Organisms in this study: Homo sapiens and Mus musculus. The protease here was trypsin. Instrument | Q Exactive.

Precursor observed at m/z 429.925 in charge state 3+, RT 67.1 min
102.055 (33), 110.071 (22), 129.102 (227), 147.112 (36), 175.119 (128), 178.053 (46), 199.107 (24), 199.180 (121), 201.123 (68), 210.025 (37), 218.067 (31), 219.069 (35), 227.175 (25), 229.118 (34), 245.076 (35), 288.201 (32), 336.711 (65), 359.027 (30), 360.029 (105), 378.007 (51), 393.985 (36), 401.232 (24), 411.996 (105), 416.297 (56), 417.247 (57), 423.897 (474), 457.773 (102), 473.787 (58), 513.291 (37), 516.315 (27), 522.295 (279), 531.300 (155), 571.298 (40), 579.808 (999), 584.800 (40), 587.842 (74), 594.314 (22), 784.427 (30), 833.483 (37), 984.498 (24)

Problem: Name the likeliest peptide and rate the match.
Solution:
  LIDLSSKDIRK 0.99

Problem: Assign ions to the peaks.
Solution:
147.112: y1
416.297: y3
833.483: y7
417.247: y7++
473.787: y8++
531.300: y9++
587.842: y10++
227.175: b2
129.102: y1-H2O
522.295: y9-H2O++
199.180: a2

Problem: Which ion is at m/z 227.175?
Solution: The peak at m/z 227.175 belongs to b2, i.e. the first 2 residues (LI), charge 1+.